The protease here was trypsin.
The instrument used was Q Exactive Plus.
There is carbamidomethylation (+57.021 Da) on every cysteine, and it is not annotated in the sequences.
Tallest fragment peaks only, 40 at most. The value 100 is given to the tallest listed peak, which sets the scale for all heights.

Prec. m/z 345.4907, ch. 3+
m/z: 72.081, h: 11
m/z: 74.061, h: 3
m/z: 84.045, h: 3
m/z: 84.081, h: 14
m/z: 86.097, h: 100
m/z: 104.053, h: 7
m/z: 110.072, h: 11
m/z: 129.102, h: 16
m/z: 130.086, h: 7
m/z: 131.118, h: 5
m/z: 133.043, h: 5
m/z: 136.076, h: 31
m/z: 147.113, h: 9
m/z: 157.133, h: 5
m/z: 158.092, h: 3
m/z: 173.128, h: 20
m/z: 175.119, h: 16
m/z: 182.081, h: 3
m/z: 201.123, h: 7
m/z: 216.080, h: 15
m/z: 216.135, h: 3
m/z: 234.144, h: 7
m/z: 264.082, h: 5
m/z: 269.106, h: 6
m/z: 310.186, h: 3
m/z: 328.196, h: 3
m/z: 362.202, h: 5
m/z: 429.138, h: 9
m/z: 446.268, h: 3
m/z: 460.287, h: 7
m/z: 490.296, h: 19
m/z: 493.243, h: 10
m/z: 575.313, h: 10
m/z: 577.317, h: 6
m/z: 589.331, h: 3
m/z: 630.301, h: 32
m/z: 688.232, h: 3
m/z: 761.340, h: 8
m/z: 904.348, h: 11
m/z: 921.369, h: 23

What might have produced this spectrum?
* LCMHMQSK (confidence 99%)

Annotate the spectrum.
86.097 [Imm-L/I]; 630.301 [y5]; 921.369 [y7]; 129.102 [y1-H2O]; 84.081 [Imm-K-NH3]; 110.072 [Imm-H]; 904.348 [y7-NH3]; 493.243 [y4]; 147.113 [y1]; 429.138 [int(CMH)]; 761.340 [y6]; 130.086 [y1-NH3]; 234.144 [y2]; 104.053 [Imm-M]; 269.106 [int(MH)]; 133.043 [Imm-C(cam)]; 362.202 [y3]; 216.135 [y2-H2O]; 74.061 [y1++]; 84.045 [Imm-Q-NH3]